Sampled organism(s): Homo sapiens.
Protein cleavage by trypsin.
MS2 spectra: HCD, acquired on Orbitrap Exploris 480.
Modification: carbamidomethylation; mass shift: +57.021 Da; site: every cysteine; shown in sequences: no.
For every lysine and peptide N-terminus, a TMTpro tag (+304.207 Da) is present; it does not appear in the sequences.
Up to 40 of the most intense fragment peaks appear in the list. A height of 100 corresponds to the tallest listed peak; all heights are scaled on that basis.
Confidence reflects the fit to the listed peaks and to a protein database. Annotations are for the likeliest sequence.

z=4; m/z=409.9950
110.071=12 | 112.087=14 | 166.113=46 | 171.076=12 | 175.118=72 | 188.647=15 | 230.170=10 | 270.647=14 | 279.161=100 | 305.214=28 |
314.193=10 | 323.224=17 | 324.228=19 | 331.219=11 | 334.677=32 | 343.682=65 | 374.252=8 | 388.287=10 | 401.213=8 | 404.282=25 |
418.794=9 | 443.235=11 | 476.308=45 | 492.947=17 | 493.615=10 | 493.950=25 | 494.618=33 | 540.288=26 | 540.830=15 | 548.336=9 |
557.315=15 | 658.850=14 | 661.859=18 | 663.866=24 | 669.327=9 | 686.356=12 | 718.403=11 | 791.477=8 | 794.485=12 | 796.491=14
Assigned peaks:
  112.087 immonium R-NH3
  166.113 y2++
  175.118 y1+
  270.647 y4-NH3++
  279.161 y4++
  305.214 whole tag
  314.193 y2-NH3+
  331.219 y2+
  334.677 y5-H2O++
  343.682 y5++
  404.282 b1+
  418.794 b2++
  443.235 y3-NH3+
  476.308 b3++
  540.288 y4-NH3+
  540.830 b4++
  548.336 internal KD
  557.315 y4+
  669.327 y5-NH3+
  686.356 y5+
Rank 1: VKDEPQ[Deamidated]RR, almost certain, 99%
Formula: C58[13C]14H123N17[15N]4O21 | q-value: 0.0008 | Observed mass: 1635.951 Da